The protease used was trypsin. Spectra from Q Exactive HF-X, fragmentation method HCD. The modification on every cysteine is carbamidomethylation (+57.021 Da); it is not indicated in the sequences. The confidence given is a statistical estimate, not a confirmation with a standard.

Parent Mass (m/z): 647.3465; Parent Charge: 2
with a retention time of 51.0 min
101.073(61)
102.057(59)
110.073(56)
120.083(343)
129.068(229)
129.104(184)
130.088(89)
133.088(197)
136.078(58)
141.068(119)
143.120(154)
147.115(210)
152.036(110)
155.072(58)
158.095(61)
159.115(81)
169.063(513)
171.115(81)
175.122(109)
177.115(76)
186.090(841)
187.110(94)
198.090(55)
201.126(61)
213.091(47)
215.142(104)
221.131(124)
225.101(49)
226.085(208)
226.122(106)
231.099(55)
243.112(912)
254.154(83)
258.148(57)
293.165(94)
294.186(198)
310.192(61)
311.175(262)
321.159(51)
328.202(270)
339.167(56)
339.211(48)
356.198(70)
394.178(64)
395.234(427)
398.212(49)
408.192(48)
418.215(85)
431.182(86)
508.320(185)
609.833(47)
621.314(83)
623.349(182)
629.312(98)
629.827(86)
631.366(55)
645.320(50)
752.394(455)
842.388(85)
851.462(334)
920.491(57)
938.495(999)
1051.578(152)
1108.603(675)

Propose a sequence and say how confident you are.
GQGLSVEDITFK, high

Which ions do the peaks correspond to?
938.495: y(8); 243.112: b(3); 186.090: b(2); 1108.603: y(10); 169.063: b(2)-NH3; 752.394: y(6); 395.234: y(3); 120.083: immonium F; 851.462: y(7); 328.202: a(4); 147.115: y(1); 226.085: b(3)-NH3; 294.186: y(2); 508.320: y(4); 129.104: y(1)-H2O; 623.349: y(5); 143.120: GL-CO internal; 1051.578: y(9); 215.142: IT internal; 187.110: SV internal; 130.088: y(1)-NH3; 431.182: SVED internal; 171.115: GL internal; 159.115: SV-CO internal; 356.198: b(4); 201.126: LS internal; 158.095: a(2); 101.073: immonium Q; 102.057: immonium E; 920.491: y(8)-H2O; 258.148: GLS internal; 339.167: b(4)-NH3; 225.101: b(3)-H2O; 609.833: y(11)-H2O++